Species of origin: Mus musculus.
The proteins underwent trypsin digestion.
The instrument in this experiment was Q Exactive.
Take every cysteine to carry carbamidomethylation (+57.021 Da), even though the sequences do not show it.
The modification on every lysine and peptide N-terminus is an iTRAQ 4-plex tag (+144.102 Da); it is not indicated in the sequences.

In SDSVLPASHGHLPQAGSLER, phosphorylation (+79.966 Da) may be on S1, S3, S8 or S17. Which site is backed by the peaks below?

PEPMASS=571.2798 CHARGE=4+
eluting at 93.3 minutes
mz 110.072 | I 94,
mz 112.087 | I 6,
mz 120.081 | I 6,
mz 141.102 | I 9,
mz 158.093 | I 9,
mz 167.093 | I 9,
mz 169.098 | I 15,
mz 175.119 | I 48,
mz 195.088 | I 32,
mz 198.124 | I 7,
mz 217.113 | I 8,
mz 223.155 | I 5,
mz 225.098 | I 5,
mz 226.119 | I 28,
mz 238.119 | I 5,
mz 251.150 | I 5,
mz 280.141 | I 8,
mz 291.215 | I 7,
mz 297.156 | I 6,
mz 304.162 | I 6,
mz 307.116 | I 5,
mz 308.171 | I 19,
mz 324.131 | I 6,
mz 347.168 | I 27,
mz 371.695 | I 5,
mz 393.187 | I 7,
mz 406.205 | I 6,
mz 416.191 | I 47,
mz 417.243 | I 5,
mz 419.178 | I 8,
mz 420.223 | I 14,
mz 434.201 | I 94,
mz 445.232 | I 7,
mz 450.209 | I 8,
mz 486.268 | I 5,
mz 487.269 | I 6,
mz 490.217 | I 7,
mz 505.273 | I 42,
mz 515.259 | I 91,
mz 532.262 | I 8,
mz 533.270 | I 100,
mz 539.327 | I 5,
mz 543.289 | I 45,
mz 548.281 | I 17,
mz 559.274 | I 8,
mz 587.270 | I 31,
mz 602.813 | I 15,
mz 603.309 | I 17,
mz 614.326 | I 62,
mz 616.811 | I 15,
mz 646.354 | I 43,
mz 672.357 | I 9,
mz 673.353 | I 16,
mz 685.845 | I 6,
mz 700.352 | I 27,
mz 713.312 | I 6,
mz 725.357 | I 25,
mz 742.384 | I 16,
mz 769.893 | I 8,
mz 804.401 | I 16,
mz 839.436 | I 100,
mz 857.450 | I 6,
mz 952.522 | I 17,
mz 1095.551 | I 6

Looking at b10++ at 548.281, b11++ at 616.811 and b12++ at 673.353, the match is with S17, not with S8. S17, not S3, is consistent with b3 at 434.201, b4 at 533.270 and b5 at 646.354. The evidence from b3 at 434.201, b4 at 533.270 and b5 at 646.354 fits S17 and not S1. The modification is placed on S17, which gives SDSVLPASHGHLPQAGS[Phospho]LER.

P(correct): 99%
Explained peaks: 110.072 is immonium H, 112.087 is immonium R-NH3, 141.102 is internal PA-CO, 158.093 is y1-NH3, 167.093 is internal HG-CO, 169.098 is internal PA, 175.119 is y1, 195.088 is internal HG, 198.124 is internal PQ-CO, 223.155 is internal HL-CO, 225.098 is internal SH, 226.119 is internal PQ, 251.150 is internal HL, 297.156 is internal PQA, 304.162 is y2, 308.171 is internal GHL, 347.168 is b2, 371.695 is y7-H3PO4++, 393.187 is internal PASH, 406.205 is a3, 416.191 is b3-H2O, 417.243 is y3, 419.178 is internal SHGH, 420.223 is y8-H3PO4++, 434.201 is b3, 445.232 is internal HGHL, 450.209 is internal PASHG, 486.268 is y4-H3PO4, 505.273 is a4, 515.259 is b4-H2O, 533.270 is b4, 543.289 is y5-H3PO4, 548.281 is b10++, 587.270 is internal PASHGH, 614.326 is y6-H3PO4, 616.811 is b11++, 646.354 is b5, 673.353 is b12++, 685.845 is y13-H3PO4++, 742.384 is y7-H3PO4, 769.893 is y15-H3PO4++, 839.436 is y8-H3PO4, 952.522 is y9-H3PO4, 1095.551 is b10